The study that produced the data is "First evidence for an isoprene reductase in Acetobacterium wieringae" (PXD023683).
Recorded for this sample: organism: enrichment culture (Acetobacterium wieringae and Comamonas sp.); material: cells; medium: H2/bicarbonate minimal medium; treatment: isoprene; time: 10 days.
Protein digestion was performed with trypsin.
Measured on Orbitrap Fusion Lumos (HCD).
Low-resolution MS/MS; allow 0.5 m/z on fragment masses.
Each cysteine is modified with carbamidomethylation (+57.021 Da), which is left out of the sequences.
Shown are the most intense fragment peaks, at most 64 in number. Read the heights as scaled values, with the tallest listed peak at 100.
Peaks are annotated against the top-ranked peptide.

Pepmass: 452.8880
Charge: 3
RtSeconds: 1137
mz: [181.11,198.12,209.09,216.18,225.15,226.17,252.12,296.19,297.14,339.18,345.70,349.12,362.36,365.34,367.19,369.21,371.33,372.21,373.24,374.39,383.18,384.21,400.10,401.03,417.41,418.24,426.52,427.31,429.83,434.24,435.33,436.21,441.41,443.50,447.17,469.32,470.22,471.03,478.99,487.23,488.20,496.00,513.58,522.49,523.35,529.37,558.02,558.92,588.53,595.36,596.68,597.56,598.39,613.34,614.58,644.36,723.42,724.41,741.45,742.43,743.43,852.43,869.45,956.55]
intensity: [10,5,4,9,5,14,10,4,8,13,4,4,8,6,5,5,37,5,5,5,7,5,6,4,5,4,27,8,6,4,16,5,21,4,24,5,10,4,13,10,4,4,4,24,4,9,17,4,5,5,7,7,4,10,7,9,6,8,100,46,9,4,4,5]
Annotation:
- y4, 529.37
- y5, 644.36
- y6, 741.45
- y6(2+), 371.33
- y7, 869.45
- y7(2+), 435.33
- y8, 956.55
- y8(2+), 478.99
- y9(2+), 522.49
- y10(2+), 558.02
- y7-H2O(2+), 426.52
- b2-H2O, 225.15
- b2-NH3, 226.17
- b3-H2O, 296.19
- b3-NH3, 297.14
- b4-H2O, 383.18
- p-H2O(3+), 447.17
- y6 iso1, 742.43
Proposed peptide: QNASSQPDRPEK
Confidence: 99%
Chemical formula: C54H89N19O22
Calculated monoisotopic mass: 1355.6430 Da
Error: -0.6 ppm
Backbone bonds with an ion: 7 of 11
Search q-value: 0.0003
Residues the ladder does not order: Q1-N2, R9-K12